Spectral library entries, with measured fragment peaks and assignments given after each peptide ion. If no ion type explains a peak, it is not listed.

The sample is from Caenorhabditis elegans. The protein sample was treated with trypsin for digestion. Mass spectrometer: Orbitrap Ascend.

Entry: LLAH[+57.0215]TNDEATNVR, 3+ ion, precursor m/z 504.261
102.055, 10 "Imm-E";
175.119, 14 "y_1";
199.181, 62 "a_2";
227.175, 18 "b_2";
266.125, 32 "int(AH[+57.0215])";
274.188, 10 "y_2";
367.173, 5 "int(AH[+57.0215]T)";
388.230, 30 "y_3";
411.709, 14 "b_7++";
476.231, 10 "b_8++";
489.278, 88 "y_4";
498.255, 8 "precursor-H2O+++";
525.206, 5 "int(H[+57.0215]TND)";
542.305, 9 "y_5-H2O";
560.315, 100 "y_5";
598.278, 12 "y_10-H2O++";
607.282, 21 "y_10++";
633.795, 36 "y_11-H2O++";
642.800, 77 "y_11++";
671.347, 14 "y_6-H2O";
689.359, 23 "y_6";
690.340, 20 "y_12-H2O++";
699.343, 48 "y_12++";
707.382, 7 "b_6";
804.389, 14 "y_7";
822.412, 32 "b_7";
918.429, 11 "y_8";
934.426, 5 "b_8-NH3";
951.454, 21 "b_8";
1001.466, 8 "y_9-H2O";
1019.476, 29 "y_9";
1022.491, 8 "b_9"
Probability: 90%